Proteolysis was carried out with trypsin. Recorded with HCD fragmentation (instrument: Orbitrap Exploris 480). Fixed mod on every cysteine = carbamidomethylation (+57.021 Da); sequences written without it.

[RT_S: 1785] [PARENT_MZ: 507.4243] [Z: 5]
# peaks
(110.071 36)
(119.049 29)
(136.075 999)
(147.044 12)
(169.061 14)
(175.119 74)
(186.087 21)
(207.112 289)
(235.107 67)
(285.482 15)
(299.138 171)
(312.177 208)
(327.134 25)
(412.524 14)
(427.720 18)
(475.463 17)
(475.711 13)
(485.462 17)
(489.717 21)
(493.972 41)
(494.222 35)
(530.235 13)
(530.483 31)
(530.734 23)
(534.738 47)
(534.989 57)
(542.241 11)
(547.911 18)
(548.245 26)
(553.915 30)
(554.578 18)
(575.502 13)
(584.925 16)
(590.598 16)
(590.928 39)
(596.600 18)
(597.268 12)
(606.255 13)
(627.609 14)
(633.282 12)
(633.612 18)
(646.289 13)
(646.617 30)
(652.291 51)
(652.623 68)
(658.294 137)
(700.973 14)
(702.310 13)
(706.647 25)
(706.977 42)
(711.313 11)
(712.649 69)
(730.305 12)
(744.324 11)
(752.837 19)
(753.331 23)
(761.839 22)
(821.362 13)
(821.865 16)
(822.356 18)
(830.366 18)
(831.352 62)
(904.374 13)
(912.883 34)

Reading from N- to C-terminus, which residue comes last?
R (arginine).

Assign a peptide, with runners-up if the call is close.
{"AYYYGQQHTGEEHDRDRDHR": "near certain, 99%"}

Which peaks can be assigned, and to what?
imm Y	136.075
a2	207.112
y2	312.177
internal YY-CO	299.138
y16^3	658.294
y1	175.119
y17^3	712.649
b2	235.107
imm H	110.071
y13^3	553.915
internal YY	327.134
y12-NH3^2	753.331
y12^2	761.839
internal GQ	186.087
y12-H2O^2	752.837
y6^2	427.720
y13^2	830.366
y14^3	596.600
y6^3	285.482
y9^3	412.524
y19^3	821.362
y11-H2O^2	702.310
y11^2	711.313

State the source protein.
Oleosin Bn-V (P29109, Brassica napus), residues 151 to 170.